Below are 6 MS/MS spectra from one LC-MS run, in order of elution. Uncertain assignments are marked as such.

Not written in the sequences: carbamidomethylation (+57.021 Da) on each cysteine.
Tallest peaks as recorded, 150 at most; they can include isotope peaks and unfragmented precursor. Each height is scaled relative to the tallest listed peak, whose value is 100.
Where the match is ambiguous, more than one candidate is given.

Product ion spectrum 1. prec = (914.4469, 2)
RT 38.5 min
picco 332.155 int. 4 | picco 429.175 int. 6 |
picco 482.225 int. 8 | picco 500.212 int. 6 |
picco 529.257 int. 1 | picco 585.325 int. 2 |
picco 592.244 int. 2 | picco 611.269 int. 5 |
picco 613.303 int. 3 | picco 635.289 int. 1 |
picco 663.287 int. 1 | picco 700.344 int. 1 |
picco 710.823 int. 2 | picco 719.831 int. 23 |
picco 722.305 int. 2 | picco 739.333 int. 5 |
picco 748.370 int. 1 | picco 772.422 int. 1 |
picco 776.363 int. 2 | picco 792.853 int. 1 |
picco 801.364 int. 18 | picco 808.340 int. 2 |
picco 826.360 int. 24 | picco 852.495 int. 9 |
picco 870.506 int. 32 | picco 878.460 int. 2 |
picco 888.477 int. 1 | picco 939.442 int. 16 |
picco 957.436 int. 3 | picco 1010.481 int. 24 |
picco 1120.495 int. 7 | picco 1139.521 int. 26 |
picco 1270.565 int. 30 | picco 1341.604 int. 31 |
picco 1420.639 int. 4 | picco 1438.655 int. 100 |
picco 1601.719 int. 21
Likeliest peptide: LIYPAMEALSQEYGDK (very strong, 99%)
Neutral mass: 1826.879 Da
Annotation:
1438.655: y13
1341.604: y12
1270.565: y11
1139.521: y10
1010.481: y9
826.360: y7
719.831: y13++
1601.719: y14
801.364: y14++
939.442: y8
482.225: y4
611.269: y5
739.333: y6
1420.639: y13-H2O
613.303: int(PAMEAL)
722.305: y6-NH3
710.823: y13-H2O++
792.853: y14-NH3++

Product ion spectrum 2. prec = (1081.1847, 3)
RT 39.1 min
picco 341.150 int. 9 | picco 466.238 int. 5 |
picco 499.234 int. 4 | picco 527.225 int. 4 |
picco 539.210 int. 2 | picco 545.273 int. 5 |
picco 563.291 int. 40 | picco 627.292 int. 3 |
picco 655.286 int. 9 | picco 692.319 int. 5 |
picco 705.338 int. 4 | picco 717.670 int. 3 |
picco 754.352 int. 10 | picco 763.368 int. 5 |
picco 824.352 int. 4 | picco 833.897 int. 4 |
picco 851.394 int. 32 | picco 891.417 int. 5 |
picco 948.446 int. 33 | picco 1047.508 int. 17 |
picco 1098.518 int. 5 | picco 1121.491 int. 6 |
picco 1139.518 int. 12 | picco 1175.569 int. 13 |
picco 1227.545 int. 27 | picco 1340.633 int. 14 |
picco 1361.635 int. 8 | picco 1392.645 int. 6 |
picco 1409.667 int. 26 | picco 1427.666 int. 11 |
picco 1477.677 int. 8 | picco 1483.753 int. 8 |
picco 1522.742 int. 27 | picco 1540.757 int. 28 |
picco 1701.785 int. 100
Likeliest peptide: unassigned
Neutral mass: 3240.532 Da

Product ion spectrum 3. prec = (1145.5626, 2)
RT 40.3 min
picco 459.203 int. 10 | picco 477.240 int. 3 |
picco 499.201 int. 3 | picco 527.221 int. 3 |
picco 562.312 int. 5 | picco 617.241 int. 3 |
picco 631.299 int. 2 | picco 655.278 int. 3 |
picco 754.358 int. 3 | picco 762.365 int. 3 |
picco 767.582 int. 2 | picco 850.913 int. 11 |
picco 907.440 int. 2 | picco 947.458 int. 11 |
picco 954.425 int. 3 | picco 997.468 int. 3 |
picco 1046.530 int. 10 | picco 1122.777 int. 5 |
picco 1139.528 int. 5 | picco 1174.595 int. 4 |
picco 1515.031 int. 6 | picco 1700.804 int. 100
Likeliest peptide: FEISIPQDWQVGQAEPNGFK (strong, 90%)
Neutral mass: 2289.111 Da
Annotation:
1700.804: y15
850.913: y15++
947.458: y9
1046.530: y10
1174.595: y11
754.358: int(PQDWQV)
477.240: b4
762.365: y7
907.440: y16++

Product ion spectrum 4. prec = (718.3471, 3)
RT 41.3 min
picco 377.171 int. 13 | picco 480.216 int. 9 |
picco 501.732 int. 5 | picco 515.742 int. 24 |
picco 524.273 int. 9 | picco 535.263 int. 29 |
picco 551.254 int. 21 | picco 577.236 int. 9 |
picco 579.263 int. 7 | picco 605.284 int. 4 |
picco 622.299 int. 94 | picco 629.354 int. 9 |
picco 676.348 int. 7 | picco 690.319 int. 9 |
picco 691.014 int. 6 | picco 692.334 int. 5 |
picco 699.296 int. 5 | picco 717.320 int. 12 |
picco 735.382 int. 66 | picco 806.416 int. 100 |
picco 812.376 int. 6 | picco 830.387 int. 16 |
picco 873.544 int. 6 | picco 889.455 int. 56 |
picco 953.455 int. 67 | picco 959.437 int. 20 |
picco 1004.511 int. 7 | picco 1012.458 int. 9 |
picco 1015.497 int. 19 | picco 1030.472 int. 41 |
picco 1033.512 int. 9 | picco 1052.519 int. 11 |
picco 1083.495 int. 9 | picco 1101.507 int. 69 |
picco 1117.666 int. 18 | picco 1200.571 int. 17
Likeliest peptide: EKGEDASIEAAVM(+15.99)AISSCLR (strong, 90%)
Neutral mass: 2152.019 Da
Annotation:
806.416: y7
622.299: y5
1101.507: b11
953.455: y8
735.382: y6
889.455: y8-CH4SO
1030.472: b10
535.263: y4
515.742: b10++
551.254: b11++
959.437: b9
1200.571: b12
830.387: b8
1052.519: y9
480.216: b9++
1012.458: b10-H2O
1083.495: b11-H2O
812.376: b8-H2O
699.296: b7-H2O

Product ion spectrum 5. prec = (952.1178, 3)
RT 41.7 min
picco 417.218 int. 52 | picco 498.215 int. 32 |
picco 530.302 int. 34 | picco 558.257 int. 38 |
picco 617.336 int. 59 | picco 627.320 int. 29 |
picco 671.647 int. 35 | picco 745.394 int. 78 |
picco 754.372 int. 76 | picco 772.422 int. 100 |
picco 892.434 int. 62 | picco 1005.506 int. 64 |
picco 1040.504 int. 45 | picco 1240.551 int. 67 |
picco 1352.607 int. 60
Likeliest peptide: KDDPNAISQAEAAYDM(+15.99)LLM(+15.99)QSLNQR (strong, 90%)
Neutral mass: 2853.332 Da
Annotation:
745.394: y6
754.372: b7
1005.506: y8
892.434: y7
617.336: y5
417.218: y3
1040.504: b10
530.302: y4

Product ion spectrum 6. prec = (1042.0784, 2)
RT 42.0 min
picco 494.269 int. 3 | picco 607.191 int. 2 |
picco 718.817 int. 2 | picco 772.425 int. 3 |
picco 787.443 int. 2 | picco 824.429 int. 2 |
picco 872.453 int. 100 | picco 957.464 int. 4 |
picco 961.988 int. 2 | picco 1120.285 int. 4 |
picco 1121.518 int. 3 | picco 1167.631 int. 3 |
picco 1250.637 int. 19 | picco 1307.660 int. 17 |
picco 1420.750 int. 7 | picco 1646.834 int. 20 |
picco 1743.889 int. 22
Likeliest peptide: IIIPPELGPPVGPSTFFSSK (strong, 90%)
Neutral mass: 2082.142 Da
Annotation:
872.453: y17++
1743.889: y17
1646.834: y16
1250.637: y12
1307.660: y13
1420.750: y14
957.464: y9

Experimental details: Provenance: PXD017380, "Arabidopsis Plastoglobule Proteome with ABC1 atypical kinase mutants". Origin (species): Arabidopsis thaliana. The sample: strain: Col-0; time: 2.5 weeks growth; medium: soil, 16 hour photoperiod. For digestion, trypsin was used. The instrument used was Q Exactive.